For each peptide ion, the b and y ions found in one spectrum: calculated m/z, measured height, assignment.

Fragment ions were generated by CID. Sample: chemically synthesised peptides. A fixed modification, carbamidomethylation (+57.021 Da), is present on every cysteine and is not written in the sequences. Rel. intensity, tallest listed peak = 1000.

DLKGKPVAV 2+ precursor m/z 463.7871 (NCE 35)
<pre>
m/z 189.123, intensità 72 [y2]
m/z 229.118, intensità 46 [b2]
m/z 257.173, intensità 17 [y5++]
m/z 288.192, intensità 10 [y3]
m/z 320.195, intensità 69 [b6++]
m/z 349.732, intensità 116 [y7++]
m/z 357.213, intensità 80 [b3]
m/z 385.245, intensità 85 [y4]
m/z 405.248, intensità 1000 [b8++]
m/z 513.340, intensità 18 [y5]
m/z 542.330, intensità 16 [b5]
m/z 570.361, intensità 70 [y6]
m/z 639.382, intensità 72 [b6]
m/z 698.456, intensità 87 [y7]
m/z 738.451, intensità 146 [b7]
m/z 809.488, intensità 167 [b8]
m/z 811.540, intensità 36 [y8]
</pre>

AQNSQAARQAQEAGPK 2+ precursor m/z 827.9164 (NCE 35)
<pre>
m/z 244.166, intensità 111 [y2]
m/z 301.187, intensità 261 [y3]
m/z 314.146, intensità 48 [b3]
m/z 372.224, intensità 512 [y4]
m/z 401.178, intensità 9 [b4]
m/z 478.239, intensità 45 [b9++]
m/z 501.267, intensità 203 [y5]
m/z 577.787, intensità 62 [b11++]
m/z 600.274, intensità 32 [b6]
m/z 629.325, intensità 149 [y6]
m/z 642.308, intensità 150 [b12++]
m/z 671.311, intensità 296 [b7]
m/z 671.347, intensità 296 [y13++]
m/z 677.827, intensità 15 [b13++]
m/z 700.362, intensità 267 [y7]
m/z 706.337, intensità 28 [b14++]
m/z 728.369, intensità 407 [y14++]
m/z 792.398, intensità 262 [y15++]
m/z 955.470, intensità 233 [b9]
m/z 984.522, intensità 246 [y9]
m/z 1026.508, intensità 339 [b10]
m/z 1055.559, intensità 200 [y10]
m/z 1126.596, intensità 239 [y11]
m/z 1154.566, intensità 442 [b11]
m/z 1254.655, intensità 58 [y12]
m/z 1283.609, intensità 1000 [b12]
m/z 1341.687, intensità 30 [y13]
m/z 1354.646, intensità 874 [b13]
m/z 1411.667, intensità 807 [b14]
m/z 1455.730, intensità 56 [y14]
m/z 1508.720, intensità 36 [b15]
</pre>

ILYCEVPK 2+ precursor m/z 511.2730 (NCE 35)
<pre>
m/z 147.113, intensità 1 [y1]
m/z 227.175, intensità 219 [b2]
m/z 244.166, intensità 83 [y2]
m/z 316.657, intensità 1 [y5++]
m/z 343.234, intensità 23 [y3]
m/z 390.239, intensità 23 [b3]
m/z 398.189, intensità 96 [y6++]
m/z 454.731, intensità 22 [y7++]
m/z 472.277, intensità 15 [y4]
m/z 550.269, intensità 6 [b4]
m/z 632.307, intensità 94 [y5]
m/z 679.312, intensità 15 [b5]
m/z 778.380, intensità 119 [b6]
m/z 795.371, intensità 1000 [y6]
m/z 875.433, intensità 15 [b7]
m/z 908.455, intensità 60 [y7]
</pre>

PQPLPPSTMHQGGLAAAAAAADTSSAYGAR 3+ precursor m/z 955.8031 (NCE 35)
<pre>
m/z 303.178, intensità 19 [y3]
m/z 323.171, intensità 4 [b3]
m/z 356.175, intensità 3 [y7++]
m/z 436.255, intensità 66 [b4]
m/z 464.212, intensità 1 [y9++]
m/z 466.241, intensità 62 [y4]
m/z 499.731, intensità 2 [y10++]
m/z 533.308, intensità 6 [b5]
m/z 535.249, intensità 2 [y11++]
m/z 537.278, intensità 46 [y5]
m/z 543.774, intensità 1 [b10++]
m/z 570.768, intensità 1 [y12++]
m/z 606.286, intensità 4 [y13++]
m/z 607.803, intensità 5 [b11++]
m/z 624.310, intensità 92 [y6]
m/z 630.361, intensità 2 [b6]
m/z 636.314, intensità 7 [b12++]
m/z 641.805, intensità 1 [y14++]
m/z 664.824, intensità 4 [b13++]
m/z 677.323, intensità 1 [y15++]
m/z 711.342, intensità 81 [y7]
m/z 721.366, intensità 28 [b14++]
m/z 756.885, intensità 36 [b15++]
m/z 769.384, intensità 5 [y17++]
m/z 792.404, intensità 86 [b16++]
m/z 797.895, intensità 4 [y18++]
m/z 812.390, intensità 99 [y8]
m/z 818.441, intensità 9 [b8]
m/z 826.405, intensità 3 [y19++]
m/z 827.922, intensità 91 [b17++]
m/z 863.441, intensità 228 [b18++]
m/z 890.435, intensità 34 [y20++]
m/z 898.959, intensità 364 [b19++]
m/z 927.417, intensità 195 [y9]
m/z 934.478, intensità 415 [b20++]
m/z 969.996, intensità 88 [b21++]
m/z 998.454, intensità 286 [y10]
m/z 1024.484, intensità 6 [y22++]
m/z 1027.510, intensità 146 [b22++]
m/z 1069.491, intensità 251 [y11]
m/z 1078.034, intensità 155 [b23++]
m/z 1086.540, intensità 15 [b10]
m/z 1118.524, intensità 12 [y24++]
m/z 1121.550, intensità 122 [b24++]
m/z 1140.528, intensità 143 [y12]
m/z 1165.066, intensità 62 [b25++]
m/z 1167.051, intensità 33 [y25++]
m/z 1200.584, intensità 123 [b26++]
m/z 1211.565, intensità 104 [y13]
m/z 1214.599, intensità 6 [b11]
m/z 1215.577, intensità 472 [y26++]
m/z 1271.620, intensità 13 [b12]
m/z 1272.119, intensità 13 [y27++]
m/z 1282.116, intensità 216 [b27++]
m/z 1282.602, intensità 216 [y14]
m/z 1310.627, intensità 30 [b28++]
m/z 1320.645, intensità 1000 [y28++]
m/z 1328.642, intensità 3 [b13]
m/z 1346.145, intensità 54 [b29++]
m/z 1353.639, intensità 35 [y15]
m/z 1384.675, intensità 4 [y29++]
m/z 1424.676, intensità 20 [y16]
m/z 1441.726, intensità 5 [b14]
m/z 1512.763, intensità 7 [b15]
m/z 1537.760, intensità 2 [y17]
m/z 1583.800, intensità 3 [b16]
m/z 1594.782, intensità 2 [y18]
m/z 1651.803, intensità 9 [y19]
m/z 1654.837, intensità 1 [b17]
m/z 1725.874, intensità 1 [b18]
m/z 1779.862, intensità 2 [y20]
</pre>

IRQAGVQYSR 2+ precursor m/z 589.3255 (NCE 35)
<pre>
m/z 175.119, intensità 531 [y1]
m/z 262.151, intensità 133 [y2]
m/z 270.192, intensità 312 [b2]
m/z 313.193, intensità 63 [b6++]
m/z 355.185, intensità 104 [y6++]
m/z 377.222, intensità 69 [b7++]
m/z 398.251, intensità 104 [b3]
m/z 425.214, intensità 230 [y3]
m/z 458.754, intensità 78 [b8++]
m/z 469.288, intensità 128 [b4]
m/z 526.310, intensità 118 [b5]
m/z 532.783, intensità 248 [y9++]
m/z 553.273, intensità 416 [y4]
m/z 625.378, intensità 352 [b6]
m/z 652.341, intensità 118 [y5]
m/z 709.363, intensità 456 [y6]
m/z 753.437, intensità 498 [b7]
m/z 780.400, intensità 474 [y7]
m/z 908.458, intensità 981 [y8]
m/z 916.500, intensità 221 [b8]
m/z 1003.532, intensità 1000 [b9]
</pre>

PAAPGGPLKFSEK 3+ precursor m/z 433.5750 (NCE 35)
<pre>
m/z 138.581, intensità 1 [y2++]
m/z 147.113, intensità 61 [y1]
m/z 169.097, intensità 250 [b2]
m/z 182.097, intensità 1 [y3++]
m/z 240.134, intensità 196 [b3]
m/z 255.632, intensità 6 [y4++]
m/z 276.155, intensità 13 [y2]
m/z 319.679, intensità 27 [y5++]
m/z 337.187, intensità 6 [b4]
m/z 363.187, intensità 35 [y3]
m/z 376.221, intensità 6 [y6++]
m/z 394.208, intensità 28 [b5]
m/z 395.235, intensità 12 [b9++]
m/z 424.747, intensità 63 [y7++]
m/z 451.230, intensità 178 [b6]
m/z 453.258, intensità 49 [y8++]
m/z 468.769, intensità 20 [b10++]
m/z 481.769, intensità 60 [y9++]
m/z 510.256, intensità 173 [y4]
m/z 512.285, intensità 27 [b11++]
m/z 548.283, intensità 43 [b7]
m/z 576.806, intensità 79 [b12++]
m/z 601.332, intensità 1000 [y12++]
m/z 638.351, intensità 98 [y5]
m/z 661.367, intensità 101 [b8]
m/z 751.435, intensità 31 [y6]
m/z 789.462, intensità 11 [b9]
m/z 848.488, intensità 23 [y7]
m/z 905.509, intensità 13 [y8]
m/z 936.530, intensità 3 [b10]
m/z 962.531, intensità 28 [y9]
m/z 1023.562, intensità 3 [b11]
m/z 1059.583, intensità 10 [y10]
</pre>